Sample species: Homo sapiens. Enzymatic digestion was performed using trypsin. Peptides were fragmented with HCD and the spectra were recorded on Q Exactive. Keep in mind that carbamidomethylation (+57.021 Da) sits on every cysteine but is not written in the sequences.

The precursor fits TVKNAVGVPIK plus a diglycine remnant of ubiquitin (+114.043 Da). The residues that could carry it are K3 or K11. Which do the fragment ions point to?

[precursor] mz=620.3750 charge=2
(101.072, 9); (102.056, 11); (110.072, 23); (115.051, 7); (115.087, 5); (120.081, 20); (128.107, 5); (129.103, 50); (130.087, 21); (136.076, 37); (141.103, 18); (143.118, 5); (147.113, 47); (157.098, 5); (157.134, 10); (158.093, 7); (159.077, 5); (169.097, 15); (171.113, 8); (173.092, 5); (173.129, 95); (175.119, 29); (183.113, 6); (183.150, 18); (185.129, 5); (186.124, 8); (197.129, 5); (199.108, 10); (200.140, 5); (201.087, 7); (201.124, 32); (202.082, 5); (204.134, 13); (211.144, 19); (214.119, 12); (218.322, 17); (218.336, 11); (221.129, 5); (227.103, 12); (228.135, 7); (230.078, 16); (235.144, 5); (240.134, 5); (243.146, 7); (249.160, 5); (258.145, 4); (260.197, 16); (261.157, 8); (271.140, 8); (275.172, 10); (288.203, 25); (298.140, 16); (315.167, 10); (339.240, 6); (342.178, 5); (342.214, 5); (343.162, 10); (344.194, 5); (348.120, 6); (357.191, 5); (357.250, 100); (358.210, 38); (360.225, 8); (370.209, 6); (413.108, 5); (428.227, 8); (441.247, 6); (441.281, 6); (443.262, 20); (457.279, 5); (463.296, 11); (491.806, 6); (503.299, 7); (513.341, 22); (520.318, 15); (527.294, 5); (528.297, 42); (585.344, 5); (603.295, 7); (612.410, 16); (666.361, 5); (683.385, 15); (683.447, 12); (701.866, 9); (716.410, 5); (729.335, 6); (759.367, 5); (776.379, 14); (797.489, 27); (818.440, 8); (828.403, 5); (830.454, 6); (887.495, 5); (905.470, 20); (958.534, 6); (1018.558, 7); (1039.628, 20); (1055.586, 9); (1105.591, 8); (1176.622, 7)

ion(s): y1 at 147.113, y3 at 357.250 and y5 at 513.341 | fits: K3 | does not fit: K11. K3 bears the modification, and the peptide is TVK[GG]NAVGVPIK.

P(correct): 0.99
Interpreted peaks: 147.11 y1 +K; 260.20 y2 +I; 357.25 y3 +P; 513.34 y5 +GV; 612.41 y6 +V; 683.45 y7 +A; 797.49 y8 +N; 1039.63 y9 +K[GG]; 520.32 y9++; 201.12 b2 +TV; 443.26 b3 +K[GG]; 129.10 y1-H2O; 130.09 y1-NH3; 339.24 y3-H2O; 183.11 b2-H2O; 173.13 a2; 228.14 AVG internal; 342.18 NAVG internal; 428.23 K[GG]NA internal; 527.29 VK[GG]NA internal